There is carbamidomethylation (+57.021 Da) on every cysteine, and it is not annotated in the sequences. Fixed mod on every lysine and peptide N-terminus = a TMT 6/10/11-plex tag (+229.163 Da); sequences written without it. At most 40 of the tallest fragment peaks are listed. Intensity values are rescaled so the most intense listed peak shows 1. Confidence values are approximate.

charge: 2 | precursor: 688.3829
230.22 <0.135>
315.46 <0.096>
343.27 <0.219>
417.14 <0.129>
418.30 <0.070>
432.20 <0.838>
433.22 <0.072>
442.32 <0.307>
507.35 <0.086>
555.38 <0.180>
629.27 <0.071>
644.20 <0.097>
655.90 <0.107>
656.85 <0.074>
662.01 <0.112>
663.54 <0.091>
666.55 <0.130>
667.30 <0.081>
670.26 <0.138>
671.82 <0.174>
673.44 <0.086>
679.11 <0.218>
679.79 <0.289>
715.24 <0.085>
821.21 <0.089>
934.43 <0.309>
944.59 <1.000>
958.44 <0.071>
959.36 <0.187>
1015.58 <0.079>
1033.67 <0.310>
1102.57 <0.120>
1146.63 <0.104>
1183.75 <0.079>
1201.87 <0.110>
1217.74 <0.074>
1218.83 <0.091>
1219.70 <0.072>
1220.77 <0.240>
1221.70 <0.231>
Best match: LVLCNDASVR, probability 0.99
Modified residues: only the fixed ones | Elemental formula: C55[13C]4H103N16[15N]O18S | Mass error: +1.5 ppm | Explained intensity: 51% | Cleavages seen: 6 of 9 | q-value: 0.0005 | Source protein: E3 ubiquitin-protein ligase listerin (PAPYR_2248, A0ABQ8UT10) | Protein's organism: Paratrimastix pyriformis | Order not shown by the fragments: C4-D6, V9-R10
Peak identities: 432.20: y(4), 821.21: y(7), 934.43: y(8), 1033.67: y(9), 343.27: b(1), 442.32: b(2), 555.38: b(3), 944.59: b(6), 1015.58: b(7), 1102.57: b(8), 1183.75: b(9)-H2O, 433.22: y(4) iso1

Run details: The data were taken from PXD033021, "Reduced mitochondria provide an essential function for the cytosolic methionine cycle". Sample species: Paratrimastix pyriformis. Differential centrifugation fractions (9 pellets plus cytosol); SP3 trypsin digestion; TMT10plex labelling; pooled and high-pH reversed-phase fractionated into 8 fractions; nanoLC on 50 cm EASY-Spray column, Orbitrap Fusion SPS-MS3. Recorded for this sample: material: cells; tmt channels: differential centrifugation subcellular fractions (LOPIT). Peptides were generated by digestion with trypsin. Which instrument and fragmentation? Orbitrap Fusion and CID. Fragment masses are of low resolution, good to about 0.5 m/z.